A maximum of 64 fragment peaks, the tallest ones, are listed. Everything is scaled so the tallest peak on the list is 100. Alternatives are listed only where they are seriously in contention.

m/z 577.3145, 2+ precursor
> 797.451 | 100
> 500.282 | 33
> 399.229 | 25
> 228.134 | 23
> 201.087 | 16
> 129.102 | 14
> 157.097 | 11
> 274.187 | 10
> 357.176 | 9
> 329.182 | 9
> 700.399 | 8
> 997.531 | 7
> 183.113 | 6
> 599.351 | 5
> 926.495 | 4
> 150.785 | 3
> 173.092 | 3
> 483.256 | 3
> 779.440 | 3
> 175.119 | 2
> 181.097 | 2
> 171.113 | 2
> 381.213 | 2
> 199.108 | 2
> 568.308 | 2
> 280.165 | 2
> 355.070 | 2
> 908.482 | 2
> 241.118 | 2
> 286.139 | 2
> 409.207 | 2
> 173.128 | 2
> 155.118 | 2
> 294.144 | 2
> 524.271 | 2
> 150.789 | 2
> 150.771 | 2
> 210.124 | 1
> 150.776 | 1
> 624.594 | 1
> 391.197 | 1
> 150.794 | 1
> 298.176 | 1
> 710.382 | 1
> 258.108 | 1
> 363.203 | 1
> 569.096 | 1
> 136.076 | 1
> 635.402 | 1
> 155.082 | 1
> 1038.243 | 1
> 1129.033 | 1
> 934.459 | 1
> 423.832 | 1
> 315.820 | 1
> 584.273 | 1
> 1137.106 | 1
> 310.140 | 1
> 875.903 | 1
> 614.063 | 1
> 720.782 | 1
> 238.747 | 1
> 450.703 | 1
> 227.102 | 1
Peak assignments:
  175.119 y1 +R
  274.187 y2 +V
  500.282 y4 +PE
  599.351 y5 +V
  700.399 y6 +T
  797.451 y7 +P
  399.229 y7++
  926.495 y8 +E
  997.531 y9 +A
  157.097 b2 +GV
  228.134 b3 +A
  357.176 b4 +E
  483.256 y4-NH3
  779.440 y7-H2O
  908.482 y8-H2O
  210.124 b3-H2O
  129.102 a2
  329.182 a4
  568.308 parent-H2O++
  171.113 int. VA
  173.092 int. AE-CO
  181.097 int. PT-H2O
  199.108 int. PT
  201.087 int. AE
  227.102 int. EP
  280.165 int. PTV-H2O
  298.176 int. PTV
  524.271 int. PTVPE
Candidate: GVAEPTVPEVR, very strong, 99%
Mods: none
Intensity explained: 85%
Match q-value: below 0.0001
From protein: Photosystem II reaction center Psb28 protein (CHLRE_10g440450v5, A8III5)
Protein's organism: Chlamydomonas reinhardtii
Precursor neutral mass: 1152.614 Da
Stretches of unproven order: G1-V2, P8-E9

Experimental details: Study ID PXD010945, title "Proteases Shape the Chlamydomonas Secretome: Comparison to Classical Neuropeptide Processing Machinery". The sample was obtained from Chlamydomonas reinhardtii. Recorded for this sample: material: soluble secretome of mating gametes; extract: SDS-PAGE gel slice, tryptic digest. enzyme=trypsin. The data come from Orbitrap Fusion.